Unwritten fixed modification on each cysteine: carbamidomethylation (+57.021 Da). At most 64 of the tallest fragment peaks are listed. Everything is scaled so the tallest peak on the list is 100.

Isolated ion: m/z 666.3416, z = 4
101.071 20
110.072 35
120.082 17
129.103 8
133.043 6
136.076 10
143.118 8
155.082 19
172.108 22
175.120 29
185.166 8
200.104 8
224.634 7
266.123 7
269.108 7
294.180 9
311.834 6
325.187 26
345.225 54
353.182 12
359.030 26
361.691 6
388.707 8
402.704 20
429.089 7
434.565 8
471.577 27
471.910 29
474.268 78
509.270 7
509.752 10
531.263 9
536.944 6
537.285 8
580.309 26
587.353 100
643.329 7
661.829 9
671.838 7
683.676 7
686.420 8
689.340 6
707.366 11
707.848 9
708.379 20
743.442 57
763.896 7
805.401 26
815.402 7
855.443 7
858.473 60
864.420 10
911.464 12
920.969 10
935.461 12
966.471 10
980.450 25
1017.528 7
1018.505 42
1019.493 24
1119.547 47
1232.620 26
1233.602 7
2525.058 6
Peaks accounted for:
ion	m/z
y5	587.353
y4	474.268
y8	858.473
y7	743.442
y3	345.225
y10	1119.547
y9	1018.505
imm(H)	110.072
y1	175.120
b6-H2O	580.309
y11	1232.620
b18-NH3²⁺	980.450
a2	172.108
a1	101.071
b8-H2O²⁺	402.704
b4-NH3	353.182
y15²⁺	864.420
y9²⁺	509.752
y16²⁺	920.969
p-H2O⁴⁺	661.829
y5²⁺	294.180
b2	200.104
y6	686.420
b10-NH3²⁺	509.270
b10-NH3	1017.528
b14-NH3²⁺	763.896
y12-H2O²⁺	671.838
int(HQ)	266.123
int(MH)	269.108
b12-NH3²⁺	643.329
imm(C(cam))	133.043
Top candidate: QAGLIDSHLVMHQLTCN[Deamidated]GVLEGIR
Match confidence: firm
Elemental formula: C113H188N34O36S2
Calculated mass: 2661.3367 Da
Explained intensity: 65%
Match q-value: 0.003
Source protein: Myosin heavy chain, muscle (ANN_16030, A0ABQ8SHU0)
Position in protein: 1232-1255
Protein's organism: Periplaneta americana
Observed mass: 2661.337 Da

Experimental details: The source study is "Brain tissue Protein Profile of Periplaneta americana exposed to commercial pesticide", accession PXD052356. Sampled organism(s): Periplaneta americana. Conditions of this sample: material: brain tissue; treatment: commercial pesticide (Laxman Rekha). The digest was prepared with trypsin. The fragmentation method was HCD, and the measurements were made on Q Exactive.